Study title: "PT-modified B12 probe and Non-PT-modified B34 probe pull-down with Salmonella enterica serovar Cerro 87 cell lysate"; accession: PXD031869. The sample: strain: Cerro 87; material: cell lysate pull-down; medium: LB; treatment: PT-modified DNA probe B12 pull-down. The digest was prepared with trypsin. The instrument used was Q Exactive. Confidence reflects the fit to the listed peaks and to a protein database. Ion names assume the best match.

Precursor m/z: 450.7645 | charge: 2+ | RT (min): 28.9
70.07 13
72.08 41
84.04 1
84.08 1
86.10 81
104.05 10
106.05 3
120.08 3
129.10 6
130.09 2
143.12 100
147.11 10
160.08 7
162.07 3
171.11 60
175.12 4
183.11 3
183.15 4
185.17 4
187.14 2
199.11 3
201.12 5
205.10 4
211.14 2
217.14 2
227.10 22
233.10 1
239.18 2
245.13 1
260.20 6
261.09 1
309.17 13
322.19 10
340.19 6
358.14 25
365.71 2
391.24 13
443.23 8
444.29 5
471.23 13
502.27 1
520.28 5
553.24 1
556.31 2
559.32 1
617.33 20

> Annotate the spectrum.
147.11 is y1, 260.20 is y2, 391.24 is y3, 520.28 is y4, 617.33 is y5, 309.17 is y5^2+, 365.71 is y6^2+, 171.11 is b2, 129.10 is y1-H2O, 130.09 is y1-NH3, 502.27 is y4-H2O, 143.12 is a2, 183.15 is internal LP-CO, 199.11 is internal PE-CO, 211.14 is internal LP, 217.14 is internal MI-CO, 227.10 is internal PE, 233.10 is internal EM-CO, 245.13 is internal MI, 261.09 is internal EM, 340.19 is internal LPE, 358.14 is internal PEM, 471.23 is internal LPEM, 70.07 is P immonium, 72.08 is V immonium, 84.04 is E-H2O immonium, 84.08 is K-NH3 immonium, 86.10 is L/I immonium, 104.05 is M immonium

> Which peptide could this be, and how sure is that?
AVLPEMIK
Reliability: 99%

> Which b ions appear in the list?
b2.

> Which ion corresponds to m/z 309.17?
The signal at m/z 309.17 is annotated y5^2+: the last 5 residues (PEMIK), charge 2+.

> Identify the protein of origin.
Oxidoreductase UcpA (ucpA, P0A2D1, Salmonella typhimurium), residues 123 to 130; number of other genes with the same peptide: 1.